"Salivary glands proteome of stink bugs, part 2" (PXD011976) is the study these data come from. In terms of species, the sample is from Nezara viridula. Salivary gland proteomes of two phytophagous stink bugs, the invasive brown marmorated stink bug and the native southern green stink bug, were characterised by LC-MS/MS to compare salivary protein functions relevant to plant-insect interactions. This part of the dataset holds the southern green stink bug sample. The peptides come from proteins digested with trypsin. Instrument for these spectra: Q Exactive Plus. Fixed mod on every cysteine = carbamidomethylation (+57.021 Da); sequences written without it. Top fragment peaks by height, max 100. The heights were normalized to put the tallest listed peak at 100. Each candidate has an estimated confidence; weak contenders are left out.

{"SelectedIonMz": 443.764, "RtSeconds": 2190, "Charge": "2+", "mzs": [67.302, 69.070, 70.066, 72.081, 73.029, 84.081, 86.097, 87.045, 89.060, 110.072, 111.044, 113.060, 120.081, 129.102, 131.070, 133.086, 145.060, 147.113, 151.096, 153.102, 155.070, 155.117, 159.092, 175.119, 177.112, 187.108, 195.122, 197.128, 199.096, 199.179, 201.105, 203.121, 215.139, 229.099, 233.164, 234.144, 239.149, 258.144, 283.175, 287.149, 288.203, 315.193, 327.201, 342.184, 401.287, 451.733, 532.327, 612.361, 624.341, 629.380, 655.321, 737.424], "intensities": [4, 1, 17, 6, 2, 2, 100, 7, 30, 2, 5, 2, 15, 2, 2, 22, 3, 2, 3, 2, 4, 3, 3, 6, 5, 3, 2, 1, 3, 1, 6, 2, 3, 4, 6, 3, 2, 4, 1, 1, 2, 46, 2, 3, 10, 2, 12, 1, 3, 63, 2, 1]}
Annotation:
- 175.119: y1 +R
- 288.203: y2 +I
- 401.287: y3 +L
- 532.327: y4 +M
- 629.380: y5 +P
- 315.193: y5++
- 145.060: b2 +SG
- 258.144: b3 +I
- 201.105: internal PM-CO
- 229.099: internal PM
- 342.184: internal IPM
- 70.066: immonium P
- 86.097: immonium L/I
Call: SGIPMLIR
Probability: 99%
Other possibilities: none in contention
Modified residues: none
Explained intensity: 63%
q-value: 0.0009